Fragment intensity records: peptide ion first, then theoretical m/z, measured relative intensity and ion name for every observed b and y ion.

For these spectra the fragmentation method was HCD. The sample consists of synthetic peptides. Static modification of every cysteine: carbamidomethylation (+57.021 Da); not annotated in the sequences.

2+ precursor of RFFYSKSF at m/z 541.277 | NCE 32
mz:166.086 | I:55 | assignment:y1+
mz:253.118 | I:62 | assignment:y2+
mz:381.213 | I:6 | assignment:y3+
mz:451.245 | I:17 | assignment:b3+
mz:458.737 | I:71 | assignment:b7++
mz:468.245 | I:10 | assignment:y4+
mz:614.309 | I:34 | assignment:b4+
mz:701.341 | I:82 | assignment:b5+
mz:829.436 | I:100 | assignment:b6+
mz:916.468 | I:8 | assignment:b7+

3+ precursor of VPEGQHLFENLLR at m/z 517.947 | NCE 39
mz:175.119 | I:30 | assignment:y1+
mz:197.128 | I:4 | assignment:b2+
mz:288.203 | I:9 | assignment:y2+
mz:401.287 | I:6 | assignment:y3+
mz:515.330 | I:27 | assignment:y4+
mz:521.296 | I:16 | assignment:y8++
mz:613.836 | I:8 | assignment:y10++
mz:644.373 | I:37 | assignment:y5+
mz:648.310 | I:2 | assignment:b6+
mz:678.357 | I:9 | assignment:y11++
mz:726.883 | I:8 | assignment:y12++
mz:791.441 | I:100 | assignment:y6+
mz:904.525 | I:54 | assignment:y7+
mz:1041.584 | I:24 | assignment:y8+
mz:1169.643 | I:2 | assignment:y9+
mz:1226.664 | I:6 | assignment:y10+

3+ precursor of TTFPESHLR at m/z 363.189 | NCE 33
mz:175.119 | I:35 | assignment:y1+
mz:203.103 | I:12 | assignment:b2+
mz:213.135 | I:7 | assignment:y3++
mz:256.651 | I:5 | assignment:y4++
mz:288.203 | I:23 | assignment:y2+
mz:321.172 | I:3 | assignment:y5++
mz:369.698 | I:73 | assignment:y6++
mz:425.262 | I:15 | assignment:y3+
mz:443.233 | I:2 | assignment:y7++
mz:512.294 | I:97 | assignment:y4+
mz:641.337 | I:100 | assignment:y5+
mz:738.389 | I:67 | assignment:y6+

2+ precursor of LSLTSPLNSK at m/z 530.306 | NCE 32
mz:147.113 | I:8 | assignment:y1+
mz:201.123 | I:57 | assignment:b2+
mz:234.145 | I:6 | assignment:y2+
mz:279.666 | I:3 | assignment:y5++
mz:323.182 | I:3 | assignment:y6++
mz:348.188 | I:18 | assignment:y3+
mz:415.255 | I:6 | assignment:b4+
mz:461.272 | I:4 | assignment:y4+
mz:502.287 | I:1 | assignment:b5+
mz:558.325 | I:81 | assignment:y5+
mz:645.357 | I:77 | assignment:y6+
mz:746.404 | I:100 | assignment:y7+
mz:859.488 | I:55 | assignment:y8+
mz:946.520 | I:51 | assignment:y9+

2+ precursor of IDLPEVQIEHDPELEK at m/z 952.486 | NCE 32
mz:147.113 | I:13 | assignment:y1+
mz:229.118 | I:37 | assignment:b2+
mz:276.155 | I:16 | assignment:y2+
mz:342.202 | I:11 | assignment:b3+
mz:389.239 | I:20 | assignment:y3+
mz:439.255 | I:8 | assignment:b4+
mz:518.282 | I:3 | assignment:y4+
mz:555.277 | I:4 | assignment:y9++
mz:568.298 | I:7 | assignment:b5+
mz:615.335 | I:100 | assignment:y5+
mz:667.366 | I:5 | assignment:b6+
mz:668.841 | I:9 | assignment:y11++
mz:730.362 | I:15 | assignment:y6+
mz:733.362 | I:3 | assignment:y12++
mz:781.888 | I:68 | assignment:y13++
mz:795.425 | I:4 | assignment:b7+
mz:838.430 | I:19 | assignment:y14++
mz:867.421 | I:27 | assignment:y7+
mz:895.944 | I:3 | assignment:y15++
mz:996.463 | I:26 | assignment:y8+
mz:1109.547 | I:26 | assignment:y9+
mz:1237.606 | I:21 | assignment:y10+
mz:1289.637 | I:11 | assignment:b11+
mz:1336.674 | I:12 | assignment:y11+
mz:1465.717 | I:5 | assignment:y12+
mz:1515.733 | I:4 | assignment:b13+
mz:1562.770 | I:24 | assignment:y13+
mz:1628.817 | I:5 | assignment:b14+

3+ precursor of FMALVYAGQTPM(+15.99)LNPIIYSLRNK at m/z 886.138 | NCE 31
mz:147.113 | I:4 | assignment:y1+
mz:261.156 | I:6 | assignment:y2+
mz:279.116 | I:64 | assignment:b2+
mz:350.153 | I:100 | assignment:b3+
mz:417.257 | I:5 | assignment:y3+
mz:447.264 | I:6 | assignment:y7++
mz:463.237 | I:27 | assignment:b4+
mz:530.341 | I:3 | assignment:y4+
mz:552.332 | I:5 | assignment:y9++
mz:562.306 | I:10 | assignment:b5+
mz:617.373 | I:24 | assignment:y5+
mz:725.369 | I:4 | assignment:b6+
mz:739.413 | I:5 | assignment:y12++
mz:780.436 | I:42 | assignment:y6+
mz:787.940 | I:45 | assignment:y13++
mz:796.406 | I:3 | assignment:b7+
mz:838.464 | I:14 | assignment:y14++
mz:893.520 | I:31 | assignment:y7+
mz:902.493 | I:3 | assignment:y15++
mz:931.004 | I:17 | assignment:y16++
mz:966.522 | I:14 | assignment:y17++
mz:1006.604 | I:3 | assignment:y8+
mz:1048.054 | I:24 | assignment:y18++
mz:1082.534 | I:3 | assignment:b10+
mz:1097.588 | I:12 | assignment:y19++
mz:1103.657 | I:65 | assignment:y9+
mz:1154.130 | I:4 | assignment:y20++
mz:1189.649 | I:3 | assignment:y21++
mz:1217.700 | I:23 | assignment:y10+
mz:1330.784 | I:6 | assignment:y11+
mz:1574.872 | I:22 | assignment:y13+

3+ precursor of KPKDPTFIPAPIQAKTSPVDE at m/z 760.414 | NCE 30
mz:148.060 | I:15 | assignment:y1+
mz:226.155 | I:7 | assignment:b2+
mz:263.087 | I:49 | assignment:y2+
mz:354.250 | I:2 | assignment:b3+
mz:362.156 | I:3 | assignment:y3+
mz:407.727 | I:15 | assignment:b7++
mz:459.209 | I:22 | assignment:y4+
mz:464.269 | I:30 | assignment:b8++
mz:469.277 | I:10 | assignment:b4+
mz:512.795 | I:23 | assignment:b9++
mz:546.241 | I:5 | assignment:y5+
mz:548.313 | I:30 | assignment:b10++
mz:592.812 | I:72 | assignment:y11++
mz:596.840 | I:11 | assignment:b11++
mz:628.330 | I:7 | assignment:y12++
mz:653.382 | I:3 | assignment:b12++
mz:667.377 | I:4 | assignment:b6+
mz:676.856 | I:51 | assignment:y13++
mz:717.411 | I:5 | assignment:b13++
mz:733.398 | I:6 | assignment:y14++
mz:775.383 | I:15 | assignment:y7+
mz:814.446 | I:34 | assignment:b7+
mz:846.420 | I:29 | assignment:y8+
mz:911.017 | I:10 | assignment:b17++
mz:927.530 | I:100 | assignment:b8+
mz:974.479 | I:32 | assignment:y9+
mz:1009.078 | I:11 | assignment:b19++
mz:1066.591 | I:6 | assignment:b20++
mz:1087.563 | I:9 | assignment:y10+
mz:1095.620 | I:44 | assignment:b10+
mz:1184.616 | I:56 | assignment:y11+
mz:1255.653 | I:7 | assignment:y12+
mz:1352.706 | I:35 | assignment:y13+

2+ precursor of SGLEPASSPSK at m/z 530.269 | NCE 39
mz:145.061 | I:8 | assignment:b2+
mz:147.113 | I:9 | assignment:y1+
mz:234.145 | I:12 | assignment:y2+
mz:258.145 | I:36 | assignment:b3+
mz:331.198 | I:78 | assignment:y3+
mz:337.179 | I:15 | assignment:y7++
mz:387.187 | I:5 | assignment:b4+
mz:418.230 | I:21 | assignment:y4+
mz:505.262 | I:22 | assignment:y5+
mz:576.299 | I:19 | assignment:y6+
mz:673.352 | I:100 | assignment:y7+
mz:802.394 | I:9 | assignment:y8+

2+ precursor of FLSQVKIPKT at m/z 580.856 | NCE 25
mz:120.066 | I:21 | assignment:y1+
mz:248.160 | I:9 | assignment:y2+
mz:261.160 | I:59 | assignment:b2+
mz:345.213 | I:73 | assignment:y3+
mz:348.192 | I:14 | assignment:b3+
mz:450.779 | I:64 | assignment:y8++
mz:458.297 | I:13 | assignment:y4+
mz:507.321 | I:25 | assignment:y9++
mz:521.326 | I:31 | assignment:b9++
mz:575.319 | I:21 | assignment:b5+
mz:586.392 | I:23 | assignment:y5+
mz:685.461 | I:17 | assignment:y6+
mz:813.519 | I:11 | assignment:y7+
mz:816.498 | I:89 | assignment:b7+
mz:900.551 | I:100 | assignment:y8+
mz:913.551 | I:7 | assignment:b8+

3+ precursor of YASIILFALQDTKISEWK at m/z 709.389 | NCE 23
mz:147.113 | I:2 | assignment:y1+
mz:235.108 | I:35 | assignment:b2+
mz:322.140 | I:11 | assignment:b3+
mz:333.192 | I:4 | assignment:y2+
mz:435.224 | I:8 | assignment:b4+
mz:548.308 | I:8 | assignment:b5+
mz:567.793 | I:2 | assignment:y9++
mz:624.335 | I:5 | assignment:y10++
mz:659.854 | I:10 | assignment:y11++
mz:661.392 | I:2 | assignment:b6+
mz:733.388 | I:30 | assignment:y12++
mz:789.930 | I:48 | assignment:y13++
mz:790.446 | I:41 | assignment:y6+
mz:846.472 | I:61 | assignment:y14++
mz:903.014 | I:15 | assignment:y15++
mz:946.530 | I:100 | assignment:y16++
mz:982.049 | I:12 | assignment:y17++
mz:1006.520 | I:2 | assignment:y8+

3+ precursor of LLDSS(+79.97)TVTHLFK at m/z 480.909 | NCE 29
mz:147.113 | I:91 | assignment:y1+
mz:227.175 | I:89 | assignment:b2+
mz:294.181 | I:66 | assignment:y2+
mz:407.265 | I:46 | assignment:y3+
mz:544.324 | I:39 | assignment:y4+
mz:607.776 | I:78 | assignment:y10++
mz:645.372 | I:100 | assignment:y5+
mz:664.318 | I:59 | assignment:y11++
mz:744.440 | I:42 | assignment:y6+
mz:845.488 | I:75 | assignment:y7+

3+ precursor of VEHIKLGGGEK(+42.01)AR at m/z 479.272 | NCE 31
mz:175.119 | I:8 | assignment:y1+
mz:229.118 | I:19 | assignment:b2+
mz:246.156 | I:11 | assignment:y2+
mz:301.666 | I:6 | assignment:y5++
mz:304.182 | I:4 | assignment:b5++
mz:330.177 | I:6 | assignment:y6++
mz:358.688 | I:2 | assignment:y7++
mz:360.724 | I:2 | assignment:b6++
mz:366.177 | I:28 | assignment:b3+
mz:389.235 | I:4 | assignment:b7++
mz:415.230 | I:4 | assignment:y8++
mz:416.262 | I:26 | assignment:y3+
mz:446.256 | I:21 | assignment:b9++
mz:479.277 | I:100 | assignment:y9++
mz:535.819 | I:47 | assignment:y10++
mz:545.304 | I:9 | assignment:y4+
mz:595.830 | I:4 | assignment:b11++
mz:602.326 | I:19 | assignment:y5+
mz:604.349 | I:83 | assignment:y11++
mz:607.356 | I:4 | assignment:b5+
mz:659.347 | I:26 | assignment:y6+
mz:668.870 | I:26 | assignment:y12++
mz:716.369 | I:89 | assignment:y7+
mz:720.440 | I:2 | assignment:b6+
mz:829.453 | I:68 | assignment:y8+
mz:957.548 | I:57 | assignment:y9+
mz:1070.632 | I:11 | assignment:y10+

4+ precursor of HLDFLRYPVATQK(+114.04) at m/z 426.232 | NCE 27
mz:195.111 | I:4 | assignment:y2++
mz:245.635 | I:9 | assignment:y3++
mz:251.150 | I:19 | assignment:b2+
mz:261.156 | I:30 | assignment:y1+
mz:366.177 | I:8 | assignment:b3+
mz:389.214 | I:8 | assignment:y2+
mz:391.719 | I:16 | assignment:b6++
mz:438.572 | I:6 | assignment:b11+++
mz:473.251 | I:100 | assignment:b7++
mz:490.262 | I:8 | assignment:y3+
mz:513.246 | I:3 | assignment:b4+
mz:521.777 | I:24 | assignment:b8++
mz:561.299 | I:8 | assignment:y4+
mz:571.311 | I:82 | assignment:b9++
mz:606.830 | I:61 | assignment:b10++
mz:657.354 | I:6 | assignment:b11++
mz:660.367 | I:4 | assignment:y5+
mz:721.383 | I:3 | assignment:b12++
mz:782.431 | I:2 | assignment:b6+
mz:945.494 | I:4 | assignment:b7+
mz:1076.585 | I:2 | assignment:y8+